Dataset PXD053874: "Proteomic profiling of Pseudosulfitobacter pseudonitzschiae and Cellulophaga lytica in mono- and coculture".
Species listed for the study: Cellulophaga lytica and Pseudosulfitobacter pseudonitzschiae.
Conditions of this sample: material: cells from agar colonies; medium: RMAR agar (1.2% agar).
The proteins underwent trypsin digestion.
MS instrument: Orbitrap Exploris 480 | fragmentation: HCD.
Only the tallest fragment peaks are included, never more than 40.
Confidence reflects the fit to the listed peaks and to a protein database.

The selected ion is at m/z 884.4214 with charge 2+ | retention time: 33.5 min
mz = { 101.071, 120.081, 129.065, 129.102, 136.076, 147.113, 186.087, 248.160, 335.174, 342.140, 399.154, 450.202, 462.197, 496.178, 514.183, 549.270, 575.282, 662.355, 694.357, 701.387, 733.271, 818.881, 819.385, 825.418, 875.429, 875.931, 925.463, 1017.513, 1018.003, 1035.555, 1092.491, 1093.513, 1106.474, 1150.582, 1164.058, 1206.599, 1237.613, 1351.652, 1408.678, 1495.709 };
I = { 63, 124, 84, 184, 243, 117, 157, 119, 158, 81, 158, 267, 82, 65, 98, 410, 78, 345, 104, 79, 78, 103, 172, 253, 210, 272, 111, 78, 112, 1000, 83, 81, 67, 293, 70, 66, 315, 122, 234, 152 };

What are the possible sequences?
GAGSSGNSDPLYIVDGMK (99%)

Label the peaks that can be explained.
mz,ion
101.07,a2+
129.07,b2+
129.10,y1-H2O+
136.08,imm(Y)
147.11,y1+
186.09,b3+
335.17,y3+
342.14,b5-H2O+
450.20,y4+
549.27,y5+
662.36,y6+
701.39,PLYIVD internal
733.27,b9+
825.42,y7+
1035.56,y9+
1106.47,b12+
1150.58,y10+
1237.61,y11+
1351.65,y12+
1408.68,y13+
1495.71,y14+